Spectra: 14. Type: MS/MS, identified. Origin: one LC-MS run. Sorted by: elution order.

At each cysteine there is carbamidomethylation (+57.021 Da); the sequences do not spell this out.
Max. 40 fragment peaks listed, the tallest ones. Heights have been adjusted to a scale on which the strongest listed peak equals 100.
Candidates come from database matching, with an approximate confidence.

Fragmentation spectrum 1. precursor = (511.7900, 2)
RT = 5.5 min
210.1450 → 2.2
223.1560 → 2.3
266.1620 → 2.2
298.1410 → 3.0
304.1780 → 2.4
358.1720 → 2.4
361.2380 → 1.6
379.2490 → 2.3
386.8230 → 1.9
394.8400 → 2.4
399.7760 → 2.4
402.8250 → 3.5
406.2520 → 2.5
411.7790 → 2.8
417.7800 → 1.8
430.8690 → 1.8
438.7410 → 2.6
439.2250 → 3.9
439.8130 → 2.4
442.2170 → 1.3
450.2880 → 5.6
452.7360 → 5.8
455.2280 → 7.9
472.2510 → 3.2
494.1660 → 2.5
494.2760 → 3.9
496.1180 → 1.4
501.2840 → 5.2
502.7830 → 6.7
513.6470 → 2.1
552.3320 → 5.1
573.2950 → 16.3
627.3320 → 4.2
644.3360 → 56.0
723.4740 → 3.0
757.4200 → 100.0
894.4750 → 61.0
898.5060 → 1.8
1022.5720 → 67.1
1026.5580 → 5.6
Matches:
  KHLATPAER, confident
Modifications: none; Formula: C44H75N15O13; Protein match: NusB antitermination factor (SAMN05444388_10659, A0A1M5PV24); Protein positions: 68-76; Species: Flavobacterium johnsoniae; Observed mass: 1021.565 Da
What each peak is: 266.1620: b2, 298.1410: PAE internal, 358.1720: y3-NH3, 361.2380: b3-H2O, 379.2490: b3, 438.7410: y8-H2O 2+, 439.2250: y8-NH3 2+, 450.2880: b4, 455.2280: y4-NH3, 472.2510: y4, 502.7830: p-H2O 2+, 573.2950: y5, 644.3360: y6, 757.4200: y7, 894.4750: y8, 1022.5720: p

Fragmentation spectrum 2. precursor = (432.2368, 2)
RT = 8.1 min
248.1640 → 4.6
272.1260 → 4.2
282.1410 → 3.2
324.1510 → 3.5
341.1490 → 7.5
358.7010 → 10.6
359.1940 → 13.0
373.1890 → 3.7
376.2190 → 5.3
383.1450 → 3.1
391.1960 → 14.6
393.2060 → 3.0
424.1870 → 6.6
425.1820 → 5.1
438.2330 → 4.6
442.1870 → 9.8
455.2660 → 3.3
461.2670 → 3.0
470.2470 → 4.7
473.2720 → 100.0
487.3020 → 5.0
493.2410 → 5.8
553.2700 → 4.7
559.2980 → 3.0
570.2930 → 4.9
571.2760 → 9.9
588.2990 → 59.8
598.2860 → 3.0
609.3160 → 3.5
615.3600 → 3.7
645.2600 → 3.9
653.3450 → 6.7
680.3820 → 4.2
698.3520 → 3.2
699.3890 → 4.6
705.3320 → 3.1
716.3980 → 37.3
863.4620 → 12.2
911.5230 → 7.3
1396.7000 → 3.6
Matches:
  FKDPQTK, confident
Modifications: none; Formula: C39H62N10O12; Protein match: GTP cyclohydrolase 1 (folE, A5FHM7); Protein positions: 204-210; Species: Flavobacterium johnsoniae; Observed mass: 862.459 Da
What each peak is: 248.1640: y2, 358.7010: y6 2+, 359.1940: y3-NH3, 373.1890: b3-H2O, 376.2190: y3, 391.1960: b3, 455.2660: y4-H2O, 473.2720: y4, 570.2930: y5-H2O, 571.2760: y5-NH3, 588.2990: y5, 716.3980: y6, 863.4620: p

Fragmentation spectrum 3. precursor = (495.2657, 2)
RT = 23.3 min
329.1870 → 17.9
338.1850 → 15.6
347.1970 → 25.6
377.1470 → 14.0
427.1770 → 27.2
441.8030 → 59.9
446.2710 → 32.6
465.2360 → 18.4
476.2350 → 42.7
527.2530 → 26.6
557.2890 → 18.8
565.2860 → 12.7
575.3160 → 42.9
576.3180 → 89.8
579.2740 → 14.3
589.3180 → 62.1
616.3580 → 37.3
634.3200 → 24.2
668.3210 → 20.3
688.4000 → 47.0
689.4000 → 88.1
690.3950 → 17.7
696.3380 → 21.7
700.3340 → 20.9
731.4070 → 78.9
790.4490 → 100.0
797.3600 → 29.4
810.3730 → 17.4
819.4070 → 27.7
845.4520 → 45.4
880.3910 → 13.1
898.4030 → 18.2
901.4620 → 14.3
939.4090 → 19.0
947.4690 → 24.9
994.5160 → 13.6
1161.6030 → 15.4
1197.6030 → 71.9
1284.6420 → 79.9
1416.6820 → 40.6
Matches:
  AETLEISAR, fairly confident
Modifications: none; Formula: C41H72N12O16; Observed mass: 988.517 Da
What each peak is: 446.2710: y4, 575.3160: y5, 688.4000: y6, 901.4620: y8-NH3

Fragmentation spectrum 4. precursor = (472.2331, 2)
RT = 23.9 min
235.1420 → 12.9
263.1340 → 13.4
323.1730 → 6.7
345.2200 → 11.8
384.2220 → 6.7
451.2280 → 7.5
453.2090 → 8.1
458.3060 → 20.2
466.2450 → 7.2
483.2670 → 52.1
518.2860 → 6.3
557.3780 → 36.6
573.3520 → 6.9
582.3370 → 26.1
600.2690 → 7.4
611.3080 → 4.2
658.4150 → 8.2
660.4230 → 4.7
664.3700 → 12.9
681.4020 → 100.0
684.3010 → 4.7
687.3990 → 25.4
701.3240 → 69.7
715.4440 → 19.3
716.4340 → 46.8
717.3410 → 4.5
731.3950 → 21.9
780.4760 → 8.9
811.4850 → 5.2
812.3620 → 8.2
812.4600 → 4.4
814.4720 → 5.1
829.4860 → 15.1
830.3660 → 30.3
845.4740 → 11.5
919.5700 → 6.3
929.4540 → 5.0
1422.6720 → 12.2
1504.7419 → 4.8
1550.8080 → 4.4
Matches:
  IETFYDR, confident
Modifications: none; Formula: C43H62N10O14; Observed mass: 942.452 Da
What each peak is: 453.2090: y3, 600.2690: y4, 684.3010: y5-NH3, 701.3240: y5, 812.3620: y6-H2O, 830.3660: y6
Probably mixed in: LNGTVIVAR (2+, m/z 471.79): 458.3060: y4, 557.3780: y5, 715.4440: y7, 829.4860: y8

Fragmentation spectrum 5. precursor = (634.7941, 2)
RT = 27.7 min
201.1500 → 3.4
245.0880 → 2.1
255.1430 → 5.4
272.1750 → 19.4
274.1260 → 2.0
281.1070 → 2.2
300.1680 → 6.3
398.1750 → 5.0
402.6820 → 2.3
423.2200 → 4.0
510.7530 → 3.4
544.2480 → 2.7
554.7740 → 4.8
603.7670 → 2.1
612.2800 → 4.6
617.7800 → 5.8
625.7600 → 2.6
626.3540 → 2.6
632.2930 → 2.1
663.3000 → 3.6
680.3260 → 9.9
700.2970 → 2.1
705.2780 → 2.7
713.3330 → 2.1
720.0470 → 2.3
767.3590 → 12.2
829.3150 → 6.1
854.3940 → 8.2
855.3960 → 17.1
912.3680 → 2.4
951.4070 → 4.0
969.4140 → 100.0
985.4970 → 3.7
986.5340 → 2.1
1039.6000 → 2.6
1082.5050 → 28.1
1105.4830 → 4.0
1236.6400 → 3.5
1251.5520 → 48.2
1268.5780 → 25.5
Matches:
  WIDSSQEEFK, confident
Modifications: none; Formula: C57H81N13O20; Observed mass: 1267.574 Da
What each peak is: 272.1750: a2, 300.1680: b2, 423.2200: y3, 663.3000: y5-NH3, 680.3260: y5, 700.2970: b6-NH3, 767.3590: y6, 854.3940: y7, 951.4070: y8-H2O, 969.4140: y8, 1082.5050: y9, 1268.5780: p

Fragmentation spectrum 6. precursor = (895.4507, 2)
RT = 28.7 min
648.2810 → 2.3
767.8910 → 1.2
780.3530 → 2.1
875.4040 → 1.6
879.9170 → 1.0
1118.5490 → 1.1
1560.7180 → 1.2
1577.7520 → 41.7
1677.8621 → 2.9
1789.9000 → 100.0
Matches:
  IVPNFTDKNLAEDGEK, fairly confident
Modifications: none; Formula: C78H124N20O28; Protein match: Phospholipid/cholesterol/gamma-HCH transport system substrate-binding protein (SAMN05444388_10254, A0A1M5IDS1); Protein positions: 110-125; Species: Flavobacterium johnsoniae; Observed mass: 1788.887 Da
What each peak is: 648.2810: y6, 875.4040: y8, 1118.5490: y10, 1560.7180: y14-NH3, 1577.7520: y14, 1789.9000: p

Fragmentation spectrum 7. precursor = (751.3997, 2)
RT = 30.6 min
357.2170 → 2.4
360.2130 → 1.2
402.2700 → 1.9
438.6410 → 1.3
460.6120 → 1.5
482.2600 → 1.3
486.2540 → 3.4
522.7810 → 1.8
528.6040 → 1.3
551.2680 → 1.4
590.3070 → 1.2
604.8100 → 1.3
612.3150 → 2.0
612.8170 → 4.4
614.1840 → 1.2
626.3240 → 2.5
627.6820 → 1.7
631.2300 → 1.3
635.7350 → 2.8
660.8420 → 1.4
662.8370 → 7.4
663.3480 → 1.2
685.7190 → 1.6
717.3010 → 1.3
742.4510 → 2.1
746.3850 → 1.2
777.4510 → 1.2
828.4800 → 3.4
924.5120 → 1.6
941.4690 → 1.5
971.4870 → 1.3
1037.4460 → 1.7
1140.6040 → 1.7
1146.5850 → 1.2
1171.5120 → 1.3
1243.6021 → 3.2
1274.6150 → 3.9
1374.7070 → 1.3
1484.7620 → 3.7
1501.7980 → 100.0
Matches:
  KVEEGMSPIEAAIK, fairly confident
Modifications: none; Formula: C65H112N16O22S; Observed mass: 1500.785 Da
What each peak is: 357.2170: b3, 402.2700: y4, 486.2540: b4, 828.4800: y8, 971.4870: b9, 1274.6150: y12, 1501.7980: p

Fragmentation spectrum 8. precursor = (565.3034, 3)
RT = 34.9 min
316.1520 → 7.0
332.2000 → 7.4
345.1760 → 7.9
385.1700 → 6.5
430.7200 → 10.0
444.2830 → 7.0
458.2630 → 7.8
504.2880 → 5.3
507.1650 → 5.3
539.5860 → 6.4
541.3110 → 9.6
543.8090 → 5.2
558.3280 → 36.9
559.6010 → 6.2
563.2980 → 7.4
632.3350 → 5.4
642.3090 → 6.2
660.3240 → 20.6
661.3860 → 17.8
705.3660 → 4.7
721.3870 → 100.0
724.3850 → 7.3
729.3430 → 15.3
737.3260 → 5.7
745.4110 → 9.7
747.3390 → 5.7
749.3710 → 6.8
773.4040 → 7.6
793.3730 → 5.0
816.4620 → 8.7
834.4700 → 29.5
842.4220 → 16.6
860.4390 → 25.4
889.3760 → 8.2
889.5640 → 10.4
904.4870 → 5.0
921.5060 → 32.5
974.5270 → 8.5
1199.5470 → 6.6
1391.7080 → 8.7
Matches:
  SKEISDLSIYNLPSK, confident
Modifications: none; Formula: C75H124N18O26; Protein match: Protein SCO1/2 (SAMN05444388_105162, A0A1M5NXQ7); Protein positions: 31-45; Species: Flavobacterium johnsoniae; Observed mass: 1692.888 Da
What each peak is: 316.1520: ISD internal, 345.1760: b3, 430.7200: b8 2+, 444.2830: y4, 458.2630: b4, 558.3280: y5, 642.3090: b6-H2O, 660.3240: b6, 721.3870: y6, 745.4110: a7, 773.4040: b7, 816.4620: y7-H2O, 834.4700: y7, 842.4220: b8-H2O, 860.4390: b8, 904.4870: y8-NH3, 921.5060: y8

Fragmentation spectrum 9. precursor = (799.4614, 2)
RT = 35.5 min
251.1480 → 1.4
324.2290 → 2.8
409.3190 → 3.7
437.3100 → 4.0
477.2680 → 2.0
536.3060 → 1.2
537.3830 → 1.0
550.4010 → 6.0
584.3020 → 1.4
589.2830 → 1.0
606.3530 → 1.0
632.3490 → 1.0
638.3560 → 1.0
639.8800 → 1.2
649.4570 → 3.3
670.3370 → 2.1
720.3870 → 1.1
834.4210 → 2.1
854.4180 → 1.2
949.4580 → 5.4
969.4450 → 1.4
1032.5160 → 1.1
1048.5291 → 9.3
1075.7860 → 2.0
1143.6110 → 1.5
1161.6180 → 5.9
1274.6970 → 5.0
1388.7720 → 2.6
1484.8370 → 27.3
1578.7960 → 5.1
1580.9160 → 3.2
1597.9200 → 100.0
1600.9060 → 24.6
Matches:
  IPILLVDNDKGSVSK, confident
Modifications: none; Formula: C71H124N18O23; Observed mass: 1596.908 Da
What each peak is: 324.2290: b3, 409.3190: a4, 437.3100: b4, 477.2680: y5, 550.4010: b5, 649.4570: b6, 720.3870: y7, 834.4210: y8, 949.4580: y9, 1048.5291: y10, 1143.6110: y11-H2O, 1161.6180: y11, 1274.6970: y12, 1484.8370: y14, 1597.9200: p

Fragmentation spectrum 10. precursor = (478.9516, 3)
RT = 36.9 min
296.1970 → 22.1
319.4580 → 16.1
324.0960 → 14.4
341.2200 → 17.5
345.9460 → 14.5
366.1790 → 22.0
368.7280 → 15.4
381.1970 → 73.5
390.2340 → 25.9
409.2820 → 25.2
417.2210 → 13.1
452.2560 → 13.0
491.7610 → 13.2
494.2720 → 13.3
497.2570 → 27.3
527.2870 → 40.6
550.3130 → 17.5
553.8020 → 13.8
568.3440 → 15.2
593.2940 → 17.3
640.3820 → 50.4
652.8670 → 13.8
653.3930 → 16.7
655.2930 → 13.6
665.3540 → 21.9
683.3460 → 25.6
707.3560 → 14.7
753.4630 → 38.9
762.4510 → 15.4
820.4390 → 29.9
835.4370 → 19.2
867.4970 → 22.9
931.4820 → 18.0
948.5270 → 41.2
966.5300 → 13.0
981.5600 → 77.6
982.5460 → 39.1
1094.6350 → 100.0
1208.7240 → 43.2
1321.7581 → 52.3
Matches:
  LNLLNNILHDKK, confident
Modifications: none; Formula: C64H111N19O18; Observed mass: 1433.833 Da
What each peak is: 341.2200: b3, 366.1790: LHD internal, 368.7280: y6-NH3 2+, 390.2340: y3, 494.2720: LHDK internal, 527.2870: y4, 568.3440: b5, 640.3820: y5, 652.8670: y11-NH3 2+, 665.3540: b6-NH3, 753.4630: y6, 867.4970: y7, 981.5600: y8, 1094.6350: y9, 1321.7581: y11

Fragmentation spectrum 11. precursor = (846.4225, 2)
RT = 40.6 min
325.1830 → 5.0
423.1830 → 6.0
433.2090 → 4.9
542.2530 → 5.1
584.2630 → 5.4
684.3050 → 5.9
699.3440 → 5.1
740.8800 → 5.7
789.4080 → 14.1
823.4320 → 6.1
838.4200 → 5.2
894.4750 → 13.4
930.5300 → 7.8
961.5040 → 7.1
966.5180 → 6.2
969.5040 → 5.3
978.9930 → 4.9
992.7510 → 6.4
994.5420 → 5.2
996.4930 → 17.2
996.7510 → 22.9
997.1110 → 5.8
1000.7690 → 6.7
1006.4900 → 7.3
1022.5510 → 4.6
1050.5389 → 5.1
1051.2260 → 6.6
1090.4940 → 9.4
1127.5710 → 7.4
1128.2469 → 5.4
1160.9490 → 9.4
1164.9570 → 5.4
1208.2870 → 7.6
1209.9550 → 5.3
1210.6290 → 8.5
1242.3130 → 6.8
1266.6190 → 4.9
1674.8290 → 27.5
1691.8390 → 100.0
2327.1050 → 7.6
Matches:
  NPITDWAAYEDKLR, fairly confident
Modifications: none; Formula: C76H114N20O24; Observed mass: 1690.830 Da
What each peak is: 740.8800: y12 2+, 789.4080: y13 2+, 823.4320: y6, 894.4750: y7, 1266.6190: y10, 1691.8390: p

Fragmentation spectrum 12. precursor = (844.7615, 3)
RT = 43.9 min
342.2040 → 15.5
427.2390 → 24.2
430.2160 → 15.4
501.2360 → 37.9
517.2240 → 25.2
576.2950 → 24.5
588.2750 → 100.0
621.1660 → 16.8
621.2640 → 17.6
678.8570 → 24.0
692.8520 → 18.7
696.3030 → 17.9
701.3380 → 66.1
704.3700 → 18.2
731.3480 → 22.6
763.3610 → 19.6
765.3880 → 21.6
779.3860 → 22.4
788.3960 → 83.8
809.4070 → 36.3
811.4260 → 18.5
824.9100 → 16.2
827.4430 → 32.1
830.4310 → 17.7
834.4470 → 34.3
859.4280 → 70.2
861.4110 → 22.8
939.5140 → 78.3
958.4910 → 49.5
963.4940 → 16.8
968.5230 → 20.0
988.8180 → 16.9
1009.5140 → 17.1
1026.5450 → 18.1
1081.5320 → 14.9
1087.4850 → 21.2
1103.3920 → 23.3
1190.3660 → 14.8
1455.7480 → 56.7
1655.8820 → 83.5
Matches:
  LLDEANAVLSTSSTATVASLSPNDR, fairly confident
Modifications: none; Formula: C105H178N30O42; Protein match: RagB/SusD domain protein (Fjoh_2044, A5FI96); Protein positions: 183-207; Species: Flavobacterium johnsoniae; Observed mass: 2531.263 Da
What each peak is: 342.2040: b3, 430.2160: y8 2+, 501.2360: y4, 588.2750: y5, 788.3960: y7, 809.4070: b8-NH3, 859.4280: y8, 939.5140: b9, 958.4910: y9, 1009.5140: b10-NH3, 1026.5450: b10, 1455.7480: b15-H2O

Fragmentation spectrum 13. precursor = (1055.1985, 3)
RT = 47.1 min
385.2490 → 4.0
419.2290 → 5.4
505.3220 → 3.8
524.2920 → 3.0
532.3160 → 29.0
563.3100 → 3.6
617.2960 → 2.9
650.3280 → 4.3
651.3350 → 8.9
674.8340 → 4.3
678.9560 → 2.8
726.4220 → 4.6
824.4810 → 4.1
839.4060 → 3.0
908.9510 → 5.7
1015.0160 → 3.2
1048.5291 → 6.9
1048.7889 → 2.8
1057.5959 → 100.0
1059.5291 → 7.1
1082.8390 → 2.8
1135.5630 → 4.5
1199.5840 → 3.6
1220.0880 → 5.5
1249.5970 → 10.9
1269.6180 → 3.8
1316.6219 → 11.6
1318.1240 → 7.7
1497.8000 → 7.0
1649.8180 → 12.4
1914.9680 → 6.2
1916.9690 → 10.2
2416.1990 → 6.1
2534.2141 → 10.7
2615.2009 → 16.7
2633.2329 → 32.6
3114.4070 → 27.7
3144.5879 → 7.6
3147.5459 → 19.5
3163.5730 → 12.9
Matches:
  LISAFPPPPQYSESPFGVGGSGNGAVSSESIK, fairly confident
Modifications: none; Formula: C142H215N35O47; Protein match: Cytochrome c biogenesis protein, transmembrane region (Fjoh_2139, A5FHZ7); Protein positions: 511-542; Species: Flavobacterium johnsoniae; Observed mass: 3162.574 Da
What each peak is: 385.2490: b4, 419.2290: ISAF internal, 532.3160: b5, 563.3100: y5, 650.3280: y6, 674.8340: y15 2+, 726.4220: b7, 1048.5291: y11, 1135.5630: y12, 1249.5970: y14, 1316.6219: y27 2+, 1649.8180: y18, 1914.9680: b18, 2615.2009: y27-NH3, 3163.5730: p

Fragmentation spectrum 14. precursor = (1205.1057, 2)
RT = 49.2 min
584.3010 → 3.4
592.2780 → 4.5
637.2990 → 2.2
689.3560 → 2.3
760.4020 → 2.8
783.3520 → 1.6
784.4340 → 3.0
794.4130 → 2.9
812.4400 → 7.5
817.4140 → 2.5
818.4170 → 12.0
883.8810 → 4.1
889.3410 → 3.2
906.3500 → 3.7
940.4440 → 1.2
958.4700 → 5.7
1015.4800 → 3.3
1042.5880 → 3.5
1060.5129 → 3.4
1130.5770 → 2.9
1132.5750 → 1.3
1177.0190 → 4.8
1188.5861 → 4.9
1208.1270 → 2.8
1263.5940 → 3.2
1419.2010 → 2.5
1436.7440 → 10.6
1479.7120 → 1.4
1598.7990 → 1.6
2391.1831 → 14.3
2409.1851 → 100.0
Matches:
  INLNENIYGTFAEIGAGQETVR, fairly confident
Modifications: none; Formula: C105H165N29O36; Observed mass: 2408.197 Da
What each peak is: 584.3010: b5, 689.3560: y6, 760.4020: y7, 794.4130: b7-NH3, 817.4140: y8, 1130.5770: y11, 1132.5750: b10, 1479.7120: b13, 1598.7990: y15

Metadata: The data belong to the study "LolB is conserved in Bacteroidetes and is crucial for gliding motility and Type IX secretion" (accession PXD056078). Material from Flavobacterium johnsoniae was analysed. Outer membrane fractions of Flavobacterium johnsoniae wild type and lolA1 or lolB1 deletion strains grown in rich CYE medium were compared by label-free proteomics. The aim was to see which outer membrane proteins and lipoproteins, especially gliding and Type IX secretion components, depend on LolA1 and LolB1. Cleaved with trypsin. MS/MS acquired on timsTOF Pro.